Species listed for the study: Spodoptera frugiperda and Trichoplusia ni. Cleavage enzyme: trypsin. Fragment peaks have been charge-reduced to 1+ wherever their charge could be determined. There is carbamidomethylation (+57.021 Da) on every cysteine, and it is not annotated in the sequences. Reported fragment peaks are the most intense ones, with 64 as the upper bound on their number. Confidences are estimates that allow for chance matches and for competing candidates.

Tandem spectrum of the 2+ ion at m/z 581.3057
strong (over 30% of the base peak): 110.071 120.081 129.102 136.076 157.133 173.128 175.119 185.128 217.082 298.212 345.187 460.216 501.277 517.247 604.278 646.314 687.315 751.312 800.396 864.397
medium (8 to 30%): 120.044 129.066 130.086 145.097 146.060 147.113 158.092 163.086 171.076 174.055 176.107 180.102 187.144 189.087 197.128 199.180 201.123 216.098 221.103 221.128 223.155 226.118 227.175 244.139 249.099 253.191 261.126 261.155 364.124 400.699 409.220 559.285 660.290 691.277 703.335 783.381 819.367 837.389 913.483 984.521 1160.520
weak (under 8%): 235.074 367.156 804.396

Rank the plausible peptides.
IAIIM[+15.9949]SGGGGNR - near certain, 99%

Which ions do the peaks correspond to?
y1 175.119, y6 517.247, y7 604.278, y8 751.312, y9 864.397, b2 185.128, b3 298.212, y1-NH3 158.092, y8-CH4SO 687.315, y8-H2O(2+) 367.156, y9-CH4SO 800.396, y10-CH4SO 913.483, y11-CH4SO 984.521, a2 157.133

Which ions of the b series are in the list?
b2 and b3.

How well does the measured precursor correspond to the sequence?
The error is -0.3 ppm relative to the theoretical m/z of 581.3059.

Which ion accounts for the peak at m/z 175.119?
The ion y1 accounts for m/z 175.119: the last residue (R), charge 1+.